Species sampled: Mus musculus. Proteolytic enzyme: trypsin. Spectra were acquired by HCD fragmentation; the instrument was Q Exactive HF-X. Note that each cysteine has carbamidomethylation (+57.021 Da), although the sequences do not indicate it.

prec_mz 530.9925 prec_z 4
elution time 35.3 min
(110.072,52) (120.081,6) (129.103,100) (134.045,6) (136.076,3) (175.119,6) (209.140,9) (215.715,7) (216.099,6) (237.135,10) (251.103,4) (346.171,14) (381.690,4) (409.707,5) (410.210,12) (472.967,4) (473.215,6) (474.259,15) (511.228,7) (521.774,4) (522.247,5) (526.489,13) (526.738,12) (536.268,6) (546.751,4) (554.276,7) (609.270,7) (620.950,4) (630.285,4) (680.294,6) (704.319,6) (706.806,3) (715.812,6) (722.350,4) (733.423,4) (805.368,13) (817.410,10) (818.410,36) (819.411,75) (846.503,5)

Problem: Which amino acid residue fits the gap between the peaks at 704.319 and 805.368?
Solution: Here the gap is 101.049, a match for threonine (T) with its residue mass of 101.048.

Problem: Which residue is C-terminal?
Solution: That is aspartate (D).

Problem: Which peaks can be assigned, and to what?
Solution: 134.045 (y1 +D); 704.319 (y6); 805.368 (y7 +T); 680.294 (y13^2); 715.812 (y14^2 +A); 237.135 (b2 +HV); 554.276 (b5 +MSV); 346.171 (b6^2 +H); 381.690 (b7^2 +A); 511.228 (b10^2 +SGD); 546.751 (b11^2 +A); 473.215 (b14^3 +SHT); 630.285 (b18^3); 706.806 (y14-18^2); 536.268 (b5-18); 209.140 (a2); 526.489 (prec-18^4); 526.738 (prec-17^4); 216.099 (ASG internal); 110.072 (immonium H)

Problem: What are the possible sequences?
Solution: HVMSVHASGDASHTARDEVD
Posterior probability: 0.99
Other possibilities: nothing close

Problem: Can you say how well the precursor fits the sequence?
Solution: m/z calculated: 530.9908. Resulting error: +3.2 ppm.